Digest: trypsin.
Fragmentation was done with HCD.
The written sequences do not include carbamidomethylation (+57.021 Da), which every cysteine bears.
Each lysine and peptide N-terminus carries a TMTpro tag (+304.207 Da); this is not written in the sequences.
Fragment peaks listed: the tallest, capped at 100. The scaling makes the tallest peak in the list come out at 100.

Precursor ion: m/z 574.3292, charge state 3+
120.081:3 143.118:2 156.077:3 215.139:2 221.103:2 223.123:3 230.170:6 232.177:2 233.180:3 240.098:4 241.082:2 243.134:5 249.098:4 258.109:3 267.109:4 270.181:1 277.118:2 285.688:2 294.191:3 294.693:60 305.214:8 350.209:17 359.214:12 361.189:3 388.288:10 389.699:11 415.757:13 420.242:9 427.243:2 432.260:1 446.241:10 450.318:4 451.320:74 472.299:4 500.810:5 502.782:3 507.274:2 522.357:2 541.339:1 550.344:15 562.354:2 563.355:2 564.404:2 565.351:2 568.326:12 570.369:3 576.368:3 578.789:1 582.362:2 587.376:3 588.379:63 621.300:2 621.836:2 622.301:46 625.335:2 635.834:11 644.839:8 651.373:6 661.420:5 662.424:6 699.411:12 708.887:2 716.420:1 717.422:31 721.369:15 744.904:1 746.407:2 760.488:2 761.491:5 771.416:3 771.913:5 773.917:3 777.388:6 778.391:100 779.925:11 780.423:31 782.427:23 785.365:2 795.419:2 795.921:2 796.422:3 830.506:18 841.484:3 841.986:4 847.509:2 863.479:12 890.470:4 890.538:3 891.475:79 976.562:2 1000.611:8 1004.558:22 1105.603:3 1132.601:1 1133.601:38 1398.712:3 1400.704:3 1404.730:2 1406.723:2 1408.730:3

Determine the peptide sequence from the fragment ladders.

Precursor m/z 574.3292, charge 3+, neutral mass 1719.966 Da.

Reading from the C-terminal end, the y series starts at water plus a proton (19.018):
y1 451.320: +432.302 = K(+304.21)
y2 588.379: +137.059 = H
y3 717.422: +129.043 = E
y4 830.506: +113.084 = L/I
y6 1000.611: +170.105 = a mass that would fit A + V, or G + L/I
The whole peptide (MH+) lies 720.36 above the last y ion, matching residues left unassigned

b-ion series, N-terminus onward, starting at 1.007 (a proton):
b1 420.242: +419.235 = D with the terminal +304.21
b2 507.274: +87.032 = S
b3 622.301: +115.027 = D
b4 721.369: +99.068 = V
b5 778.391: +57.022 = G
b6 891.475: +113.084 = L/I
b7 1004.558: +113.083 = L/I
b8 1133.601: +129.043 = E
Gap from the last b ion to MH+ - H2O: 569.36 = a mass that would fit H + K(+304.21)

The peptide that matches is DSDVGLLEHK, with a calculated mass of 1719.965 Da. Note that the steps do not separate L from I.

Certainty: 99%
Peak assignments:
| m/z | ion |
|---|---|
| 215.139 | int(LE-CO) |
| 243.134 | int(LE) |
| 249.098 | int(EH-H2O) |
| 267.109 | int(EH) |
| 270.181 | int(VGL) |
| 294.693 | y2++ |
| 305.214 | tag ion |
| 350.209 | y3-H2O++ |
| 359.214 | y3++ |
| 415.757 | y4++ |
| 420.242 | b1+ |
| 451.320 | y1+ |
| 472.299 | y5++ |
| 500.810 | y6++ |
| 507.274 | b2+ |
| 541.339 | y7-H2O++ |
| 550.344 | y7++ |
| 568.326 | precursor-H2O+++ |
| 570.369 | y2-H2O+ |
| 588.379 | y2+ |
| 622.301 | b3+ |
| 635.834 | b9++ |
| 651.373 | y9++ |
| 699.411 | y3-H2O+ |
| 717.422 | y3+ |
| 721.369 | b4+ |
| 778.391 | b5+ |
| 830.506 | y4+ |
| 863.479 | a6+ |
| 891.475 | b6+ |
| 976.562 | a7+ |
| 1000.611 | y6+ |
| 1004.558 | b7+ |
| 1105.603 | a8+ |
| 1133.601 | b8+ |